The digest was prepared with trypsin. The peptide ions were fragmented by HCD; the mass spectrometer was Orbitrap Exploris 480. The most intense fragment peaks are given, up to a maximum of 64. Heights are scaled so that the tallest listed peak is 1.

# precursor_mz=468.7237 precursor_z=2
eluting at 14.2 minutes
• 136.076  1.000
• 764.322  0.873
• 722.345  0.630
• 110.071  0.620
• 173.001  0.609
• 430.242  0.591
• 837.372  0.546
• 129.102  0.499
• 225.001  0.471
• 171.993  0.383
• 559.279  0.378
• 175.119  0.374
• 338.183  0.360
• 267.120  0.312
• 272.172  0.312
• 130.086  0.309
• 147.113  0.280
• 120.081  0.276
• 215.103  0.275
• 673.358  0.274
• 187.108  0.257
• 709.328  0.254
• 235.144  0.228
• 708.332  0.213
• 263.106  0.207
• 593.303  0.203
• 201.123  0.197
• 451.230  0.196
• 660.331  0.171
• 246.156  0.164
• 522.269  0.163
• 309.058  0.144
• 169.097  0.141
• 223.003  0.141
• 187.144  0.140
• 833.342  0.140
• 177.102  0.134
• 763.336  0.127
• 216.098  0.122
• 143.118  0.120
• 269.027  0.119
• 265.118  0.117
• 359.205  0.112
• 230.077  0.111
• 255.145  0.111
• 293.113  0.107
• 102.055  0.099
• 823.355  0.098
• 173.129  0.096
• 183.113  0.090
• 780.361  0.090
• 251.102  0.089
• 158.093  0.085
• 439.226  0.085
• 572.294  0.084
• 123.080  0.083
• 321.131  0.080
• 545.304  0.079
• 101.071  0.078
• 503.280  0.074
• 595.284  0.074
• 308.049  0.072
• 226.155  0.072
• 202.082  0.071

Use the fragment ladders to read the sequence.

Precursor m/z = 468.7237, charge = 2+, neutral mass = 935.433 Da.

y series | from C-terminus | start H2O + H+ (19.018):
y1 175.119: +156.101 = R
y2 272.172: +97.053 = P
y3 359.205: +87.033 = S
y4 430.242: +71.037 = A
y5 559.279: +129.037 = E
y6 722.345: +163.066 = Y
y7 837.372: +115.027 = D
The whole peptide (MH+) lies 99.07 above the last y ion, matching V

Calculated mass 935.435 Da; matched peptide VDYEASPR.

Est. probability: 99%
Fragment annotation:
175.119  y1
272.172  y2
359.205  y3
430.242  y4
559.279  y5
722.345  y6
837.372  y7
215.103  b2
158.093  y1-NH3
255.145  y2-NH3
187.108  a2
102.055  imm E
136.076  imm Y